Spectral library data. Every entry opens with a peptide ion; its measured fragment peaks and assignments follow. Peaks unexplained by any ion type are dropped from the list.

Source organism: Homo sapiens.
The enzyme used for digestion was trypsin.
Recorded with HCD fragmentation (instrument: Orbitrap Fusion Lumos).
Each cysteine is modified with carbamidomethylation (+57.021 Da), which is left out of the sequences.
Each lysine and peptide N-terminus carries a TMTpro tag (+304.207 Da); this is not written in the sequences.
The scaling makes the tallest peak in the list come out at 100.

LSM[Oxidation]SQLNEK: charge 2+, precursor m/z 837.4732
1256.646 / 3 [y8]
1223.624 / 4 [b8]
1192.649 / 8 [y8-CH4SO]
1159.629 / 4 [b8-CH4SO]
1105.621 / 2 [y7-CH4SO]
1094.582 / 2 [b7]
1022.580 / 5 [y6]
980.542 / 3 [b6]
935.547 / 3 [y5]
916.542 / 5 [b6-CH4SO]
867.457 / 3 [b5]
828.961 / 2 [precursor-NH3++]
828.470 / 2 [precursor-H2O++]
807.489 / 5 [y4]
805.474 / 100 [precursor-CH4SO++]
803.459 / 5 [b5-CH4SO]
694.406 / 9 [y3]
675.399 / 2 [b4-CH4SO]
652.368 / 2 [b3]
588.368 / 2 [b3-CH4SO]
580.363 / 4 [y2]
505.330 / 3 [b2]
477.336 / 3 [a2]
451.320 / 8 [y1]
418.299 / 13 [b1]
390.304 / 4 [a1]
305.214 / 6 [whole tag]
Chance of being right: 0.99